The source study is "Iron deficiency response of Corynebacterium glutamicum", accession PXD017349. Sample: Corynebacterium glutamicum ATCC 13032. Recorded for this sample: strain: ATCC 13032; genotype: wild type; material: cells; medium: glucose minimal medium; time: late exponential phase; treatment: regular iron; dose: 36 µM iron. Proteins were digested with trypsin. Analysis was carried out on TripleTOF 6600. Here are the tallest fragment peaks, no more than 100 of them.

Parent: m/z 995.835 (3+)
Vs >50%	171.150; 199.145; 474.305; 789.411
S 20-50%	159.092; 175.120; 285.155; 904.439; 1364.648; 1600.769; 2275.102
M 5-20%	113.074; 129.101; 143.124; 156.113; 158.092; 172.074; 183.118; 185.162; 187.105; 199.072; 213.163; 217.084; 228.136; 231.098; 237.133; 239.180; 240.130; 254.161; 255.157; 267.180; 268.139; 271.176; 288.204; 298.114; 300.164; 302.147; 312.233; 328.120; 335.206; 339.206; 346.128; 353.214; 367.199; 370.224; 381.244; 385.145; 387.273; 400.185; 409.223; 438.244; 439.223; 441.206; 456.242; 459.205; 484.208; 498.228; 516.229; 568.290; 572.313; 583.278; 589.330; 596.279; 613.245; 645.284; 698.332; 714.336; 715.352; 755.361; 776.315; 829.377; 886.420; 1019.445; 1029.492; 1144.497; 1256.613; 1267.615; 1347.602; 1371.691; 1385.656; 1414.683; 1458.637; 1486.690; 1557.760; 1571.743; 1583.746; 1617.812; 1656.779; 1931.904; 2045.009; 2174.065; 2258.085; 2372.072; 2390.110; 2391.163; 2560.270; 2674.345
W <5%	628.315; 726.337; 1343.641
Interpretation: VVLNGIDTELWQPRPTFDDAEDSVLR
Match confidence: 99%
Not ruled out: -
Chemical formula: C132H205N35O44; Monoisotopic mass: 2984.4880 Da; Bonds covered: 18 of 25; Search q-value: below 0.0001; Protein match: Predicted glycosyltransferases (Cgl1117, Q8NRD5); Location: 189-214; Species: Corynebacterium glutamicum; Measured neutral mass: 2984.483 Da; Stretches of unproven order: G5-I6, W11-Q12, P13-R14, P15-F17, A20-E21
Peak identities: a2 (171.150), y4 (474.305), y7 (789.411), b2 (199.145), y1 (175.120), y14-NH3 (1600.769), y8 (904.439), y12 (1364.648), internal LNG (285.155), y19 (2275.102), W immonium (159.092), internal LN (228.136), y2-NH3 (271.176), y14 (1617.812), internal DTE (346.128), y20 (2390.110), y17 (2045.009), y16 (1931.904), y5 (589.330), internal TE (231.098), y22 (2560.270), internal NG (172.074), y1-NH3 (158.092), internal PR (254.161), y8-H2O (886.420), b3 (312.233), internal NGID (400.185), y2 (288.204), internal DT-H2O (199.072), internal DT (217.084), y19-NH3 (2258.085), internal VL (213.163), y5-NH3 (572.313), y9 (1019.445), y24-NH3++ (1385.656), y18 (2174.065), b22++ (1256.613), y3 (387.273), y12-NH3 (1347.602)